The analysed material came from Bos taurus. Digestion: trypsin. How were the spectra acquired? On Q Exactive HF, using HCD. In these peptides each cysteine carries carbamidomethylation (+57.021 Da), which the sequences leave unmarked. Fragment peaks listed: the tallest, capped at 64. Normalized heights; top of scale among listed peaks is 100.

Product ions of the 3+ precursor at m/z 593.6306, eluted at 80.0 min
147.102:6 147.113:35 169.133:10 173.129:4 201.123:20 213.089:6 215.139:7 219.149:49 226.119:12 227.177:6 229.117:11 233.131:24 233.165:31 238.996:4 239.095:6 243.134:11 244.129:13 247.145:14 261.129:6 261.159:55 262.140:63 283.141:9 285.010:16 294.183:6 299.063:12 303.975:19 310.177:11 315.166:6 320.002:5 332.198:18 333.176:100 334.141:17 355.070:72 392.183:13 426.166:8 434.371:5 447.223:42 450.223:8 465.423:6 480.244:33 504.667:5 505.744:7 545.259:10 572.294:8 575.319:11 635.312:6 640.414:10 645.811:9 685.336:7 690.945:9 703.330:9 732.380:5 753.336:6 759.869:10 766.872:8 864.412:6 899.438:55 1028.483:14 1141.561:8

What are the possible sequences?
VFYDILEPQNHEFK - 0.99

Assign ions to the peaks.
147.113 = y(1)+ | 219.149 = a(2)+ | 247.145 = b(2)+ | 294.183 = y(2)+ | 392.183 = int(YDI) | 426.166 = int(FYD) | 450.223 = y(7)++ | 505.744 = y(8)-H2O++ | 685.336 = y(11)++ | 753.336 = int(PQNHEF) | 766.872 = y(12)++ | 899.438 = y(7)+ | 1028.483 = y(8)+ | 1141.561 = y(9)+

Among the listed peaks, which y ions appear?
y1, y2, y7, y8, y9, y11 and y12.

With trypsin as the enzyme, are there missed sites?
Missed cleavages: none.

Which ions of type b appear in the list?
b2.

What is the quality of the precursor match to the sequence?
We calculate m/z 593.6298, so the error is +1.4 ppm.